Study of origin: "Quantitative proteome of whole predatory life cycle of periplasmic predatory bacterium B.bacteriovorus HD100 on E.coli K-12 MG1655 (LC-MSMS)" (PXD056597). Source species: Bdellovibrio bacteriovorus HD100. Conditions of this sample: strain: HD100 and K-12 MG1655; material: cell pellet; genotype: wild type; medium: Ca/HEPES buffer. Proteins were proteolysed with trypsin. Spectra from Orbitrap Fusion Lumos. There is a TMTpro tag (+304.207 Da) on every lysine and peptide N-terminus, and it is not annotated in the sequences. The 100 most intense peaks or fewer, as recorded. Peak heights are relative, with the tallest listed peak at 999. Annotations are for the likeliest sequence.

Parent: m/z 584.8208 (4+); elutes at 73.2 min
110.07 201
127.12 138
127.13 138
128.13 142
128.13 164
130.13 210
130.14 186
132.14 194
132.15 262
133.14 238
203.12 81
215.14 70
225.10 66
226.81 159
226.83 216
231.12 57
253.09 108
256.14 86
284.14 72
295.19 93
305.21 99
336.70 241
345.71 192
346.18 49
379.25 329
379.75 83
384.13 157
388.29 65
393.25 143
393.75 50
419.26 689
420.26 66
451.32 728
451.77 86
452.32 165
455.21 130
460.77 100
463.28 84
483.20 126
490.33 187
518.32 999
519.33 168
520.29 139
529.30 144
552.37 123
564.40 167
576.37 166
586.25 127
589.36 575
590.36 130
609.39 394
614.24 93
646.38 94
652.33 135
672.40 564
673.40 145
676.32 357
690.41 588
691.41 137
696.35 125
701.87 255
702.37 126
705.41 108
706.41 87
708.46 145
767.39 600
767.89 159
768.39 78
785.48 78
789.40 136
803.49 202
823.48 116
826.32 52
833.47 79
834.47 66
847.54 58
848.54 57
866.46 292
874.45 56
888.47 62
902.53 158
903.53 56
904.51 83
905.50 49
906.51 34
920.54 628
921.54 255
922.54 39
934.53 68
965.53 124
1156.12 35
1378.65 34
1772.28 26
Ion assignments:
| m/z | ion |
|---|---|
| 451.32 | y1 +K |
| 552.37 | y2 +T |
| 609.39 | y3 +G |
| 708.46 | y4 +V |
| 823.48 | y5 +D |
| 920.54 | y6 +P |
| 460.77 | y6^2+ |
| 529.30 | y7^2+ +H |
| 652.33 | y9^2+ +MD |
| 701.87 | y10^2+ +V |
| 767.39 | y11^2+ +M |
| 874.45 | y13^2+ +TL |
| 419.26 | b1 +N |
| 518.32 | b2 +V |
| 589.36 | b3 +A |
| 690.41 | b4 +T |
| 803.49 | b5 +L |
| 934.53 | b6 +M |
| 902.53 | y6-H2O |
| 451.77 | y6-H2O^2+ |
| 520.29 | y7-H2O^2+ |
| 672.40 | b4-H2O |
| 785.48 | b5-H2O |
| 490.33 | a2 |
| 203.12 | int. MV-CO |
| 215.14 | int. TL |
| 225.10 | int. DH-CO |
| 231.12 | int. MV |
| 253.09 | int. DH |
| 346.18 | int. TLM |
| 384.13 | int. MDH |
| 483.20 | int. VMDH |
| 110.07 | Imm-H |
| 305.21 | whole tag |
| 127.12 | reporter |
| 127.13 | reporter |
| 128.13 | reporter |
| 128.13 | reporter |
| 130.13 | reporter |
| 130.14 | reporter |
| 132.14 | reporter |
| 132.15 | reporter |
| 133.14 | reporter |
| 420.26 | b1 isotope |
| 452.32 | y1 isotope |
| 519.33 | b2 isotope |
| 590.36 | b3 isotope |
| 673.40 | b4-H2O isotope |
| 691.41 | b4 isotope |
| 702.37 | y10^2+ isotope |
| 767.89 | y11^2+ isotope |
| 768.39 | y11^2+ 2nd isotope |
| 903.53 | y6-H2O isotope |
| 921.54 | y6 isotope |
| 922.54 | y6 2nd isotope |
Leading candidate: NVATLMVMDHPDVGTK
P(correct): 0.99
Modifications: only the fixed ones; Bonds covered: 14 of 15; Organism: Bdellovibrio bacteriovorus; Measured neutral mass: 2335.254 Da; Residues the ladder does not order: M8-D9